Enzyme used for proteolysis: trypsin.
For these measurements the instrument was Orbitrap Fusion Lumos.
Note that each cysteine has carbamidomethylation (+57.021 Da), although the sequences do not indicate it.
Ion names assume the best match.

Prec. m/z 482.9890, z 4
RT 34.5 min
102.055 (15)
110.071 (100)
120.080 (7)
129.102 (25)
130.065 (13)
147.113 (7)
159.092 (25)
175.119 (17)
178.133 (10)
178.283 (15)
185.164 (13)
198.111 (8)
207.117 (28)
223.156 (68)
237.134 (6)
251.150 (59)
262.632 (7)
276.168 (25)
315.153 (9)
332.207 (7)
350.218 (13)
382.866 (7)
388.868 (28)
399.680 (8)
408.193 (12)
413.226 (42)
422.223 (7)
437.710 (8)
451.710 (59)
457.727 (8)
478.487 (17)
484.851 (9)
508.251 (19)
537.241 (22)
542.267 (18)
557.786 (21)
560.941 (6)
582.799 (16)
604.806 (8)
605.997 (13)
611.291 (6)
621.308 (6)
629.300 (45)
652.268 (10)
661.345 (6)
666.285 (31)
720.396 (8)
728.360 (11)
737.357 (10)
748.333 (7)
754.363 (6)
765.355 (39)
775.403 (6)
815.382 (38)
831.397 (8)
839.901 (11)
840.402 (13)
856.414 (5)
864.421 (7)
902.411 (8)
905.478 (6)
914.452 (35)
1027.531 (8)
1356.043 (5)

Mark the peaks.
y1 175.12; y2 276.17; y3 413.23; y3 2+ 207.12; y4 542.27; y5 629.30; y5 2+ 315.15; y6 815.38; y6 2+ 408.19; y7 914.45; y7 2+ 457.73; y8 1027.53; y9 2+ 582.80; y9 3+ 388.87; y12 2+ 754.36; y14 2+ 839.90; b2 251.15; b5 537.24; b6 666.29; b7 765.36; b8 902.41; b8 2+ 451.71; b9 2+ 508.25; b10 2+ 557.79; y3-H2O 2+ 198.11; y4-H2O 2+ 262.63; y5-H2O 611.29; y6-NH3 2+ 399.68; b7-NH3 748.33; a2 223.16; a7 737.36; prec-H2O 4+ 478.49; internal VH 237.13; internal VHI 350.22; imm. E 102.06; imm. H 110.07; imm. W 159.09; y14 2+ isotope 840.40

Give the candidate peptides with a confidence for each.
HLGNDEVHIVWSEHTR (prob. 99%)

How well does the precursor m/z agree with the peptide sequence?
From the calculated m/z, 482.9895, an error of -1.0 ppm follows.

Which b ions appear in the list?
b2, b5, b6, b7, b8, b9 and b10.

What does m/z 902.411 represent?
mz=902.411; ion=b8; description=the first 8 residues (HLGNDEVH), charge 1+